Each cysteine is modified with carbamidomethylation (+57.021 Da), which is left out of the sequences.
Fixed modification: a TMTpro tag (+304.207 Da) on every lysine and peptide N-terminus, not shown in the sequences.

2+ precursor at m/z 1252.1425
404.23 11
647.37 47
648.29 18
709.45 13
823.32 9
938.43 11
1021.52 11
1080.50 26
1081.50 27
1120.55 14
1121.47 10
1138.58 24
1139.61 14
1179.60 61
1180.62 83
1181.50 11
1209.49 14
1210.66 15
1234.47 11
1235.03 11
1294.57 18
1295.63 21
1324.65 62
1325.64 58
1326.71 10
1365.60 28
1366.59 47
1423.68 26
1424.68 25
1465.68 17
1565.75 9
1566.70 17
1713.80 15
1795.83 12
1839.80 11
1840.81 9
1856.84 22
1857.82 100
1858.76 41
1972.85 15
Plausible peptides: {"VQDGSFTVADVGSLNGTYVNR": 0.90}
Formula: C102[13C]7H172N28[15N]2O37 | Explained intensity: 54% | Cleavages seen: 9 of 20 | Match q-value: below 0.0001 | Organism: Streptomyces formicae | Precursor neutral mass: 2502.270 Da
Peak assignments: 404.23 b1+; 647.37 b3+; 648.29 b3+ iso1; 709.45 y6+; 823.32 y7+; 938.43 b6+; 1021.52 b7-H2O+; 1080.50 y10+; 1120.55 b8-H2O+; 1138.58 b8+; 1139.61 b8+ iso1; 1179.60 y11+; 1209.49 b9+; 1294.57 y12+; 1324.65 b10+; 1325.64 b10+ iso1; 1365.60 y13+; 1423.68 b11+; 1424.68 b11+ iso1; 1565.75 y15+; 1839.80 y18-NH3+; 1840.81 y18-NH3+ iso1; 1856.84 y18+

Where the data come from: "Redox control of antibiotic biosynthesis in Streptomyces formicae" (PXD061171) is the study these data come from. Sampled organism(s): Streptomyces formicae. Sample conditions: material: whole-cell biomass; medium: SFM agar; time: 5 days growth. Protease: trypsin. The mass spectrometer used was Orbitrap Eclipse, with CID as the fragmentation method. Low-resolution MS/MS; allow 0.5 m/z on fragment masses.